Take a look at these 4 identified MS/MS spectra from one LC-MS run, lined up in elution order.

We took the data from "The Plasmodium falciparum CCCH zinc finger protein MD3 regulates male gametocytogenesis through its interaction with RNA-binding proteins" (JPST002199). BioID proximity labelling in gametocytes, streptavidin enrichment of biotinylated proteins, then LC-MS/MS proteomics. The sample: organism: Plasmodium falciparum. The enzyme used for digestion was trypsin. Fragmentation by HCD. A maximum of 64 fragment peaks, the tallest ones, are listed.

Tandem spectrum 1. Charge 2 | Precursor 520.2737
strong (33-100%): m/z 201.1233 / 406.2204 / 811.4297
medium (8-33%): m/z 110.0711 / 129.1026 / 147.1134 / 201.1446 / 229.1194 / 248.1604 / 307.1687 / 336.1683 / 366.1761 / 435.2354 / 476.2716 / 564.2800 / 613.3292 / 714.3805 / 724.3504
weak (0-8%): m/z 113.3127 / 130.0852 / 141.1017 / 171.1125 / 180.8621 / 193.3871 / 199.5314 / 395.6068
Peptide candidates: {"DLPTHVETK": "99%"}
Modified residues: none
Share of listed intensity explained: 87%
Cleavages seen: 6 of 8
Order not fixed by the main ion series: D1-L2, V6-E7
Marked peaks:
m/z 110.0711: Imm-H
m/z 129.1026: y1-H2O
m/z 130.0852: y1-NH3
m/z 147.1134: y1
m/z 201.1233: a2
m/z 229.1194: b2
m/z 248.1604: y2
m/z 307.1687: y5(2+)
m/z 336.1683: internal PTH
m/z 366.1761: internal HVE
m/z 406.2204: y7(2+)
m/z 435.2354: internal PTHV
m/z 476.2716: y4
m/z 564.2800: b5
m/z 613.3292: y5
m/z 714.3805: y6
m/z 811.4297: y7

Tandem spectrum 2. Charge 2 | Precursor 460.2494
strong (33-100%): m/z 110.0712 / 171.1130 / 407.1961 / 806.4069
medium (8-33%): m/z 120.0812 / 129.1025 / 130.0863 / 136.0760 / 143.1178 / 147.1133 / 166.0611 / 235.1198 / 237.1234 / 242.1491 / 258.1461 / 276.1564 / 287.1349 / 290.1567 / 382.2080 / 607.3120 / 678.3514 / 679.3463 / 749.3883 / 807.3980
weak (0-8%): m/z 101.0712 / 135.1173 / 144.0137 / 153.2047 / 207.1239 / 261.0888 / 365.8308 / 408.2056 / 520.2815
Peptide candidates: {"IGAASIMEK": "99%"}
Modified residues: none
Share of listed intensity explained: 63%
Cleavages seen: 8 of 8
Order not fixed by the main ion series: none
Marked peaks:
m/z 129.1025: y1-H2O
m/z 130.0863: y1-NH3
m/z 143.1178: a2
m/z 147.1133: y1
m/z 171.1130: b2
m/z 242.1491: b3
m/z 258.1461: y2-H2O
m/z 261.0888: internal ME
m/z 276.1564: y2
m/z 287.1349: internal GAAS
m/z 382.2080: b5-H2O
m/z 407.1961: y3
m/z 520.2815: y4
m/z 607.3120: y5
m/z 678.3514: y6
m/z 749.3883: y7
m/z 806.4069: y8

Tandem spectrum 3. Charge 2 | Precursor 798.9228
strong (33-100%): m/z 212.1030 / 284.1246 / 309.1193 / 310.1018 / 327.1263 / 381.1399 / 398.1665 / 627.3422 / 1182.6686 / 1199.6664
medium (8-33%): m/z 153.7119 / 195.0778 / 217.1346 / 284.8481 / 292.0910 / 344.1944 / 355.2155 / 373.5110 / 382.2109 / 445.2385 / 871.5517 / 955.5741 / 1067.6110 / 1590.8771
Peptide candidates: {"NPDAPFVTKPGNILN": "90%"}
Modified residues: none
Share of listed intensity explained: 72%
Cleavages seen: 5 of 14
Order not fixed by the main ion series: N1-P2, P5-F6, V7-K9, P10-N15
Marked peaks:
m/z 195.0778: b2-NH3
m/z 212.1030: b2
m/z 284.1246: internal PDA
m/z 309.1193: b3-H2O
m/z 310.1018: b3-NH3
m/z 327.1263: b3
m/z 344.1944: internal PFV
m/z 381.1399: b4-NH3
m/z 398.1665: b4
m/z 627.3422: y6
m/z 955.5741: y9
m/z 1182.6686: y11-NH3
m/z 1199.6664: y11

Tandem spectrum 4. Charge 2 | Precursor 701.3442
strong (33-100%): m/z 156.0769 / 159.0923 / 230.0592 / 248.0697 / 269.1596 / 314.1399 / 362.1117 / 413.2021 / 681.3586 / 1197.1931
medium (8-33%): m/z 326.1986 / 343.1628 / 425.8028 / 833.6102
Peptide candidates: {"C[+57.0215]SNLFVPDTVIH": "90%"}
Modified residues: carbamidomethylation on C1
Share of listed intensity explained: 63%
Cleavages seen: 5 of 11
Order not fixed by the main ion series: C1-S2, L4-V6, P7-V10
Marked peaks:
m/z 156.0769: y1
m/z 230.0592: b2-H2O
m/z 248.0697: b2
m/z 269.1596: y2
m/z 362.1117: b3
m/z 413.2021: internal VPDT
m/z 681.3586: y6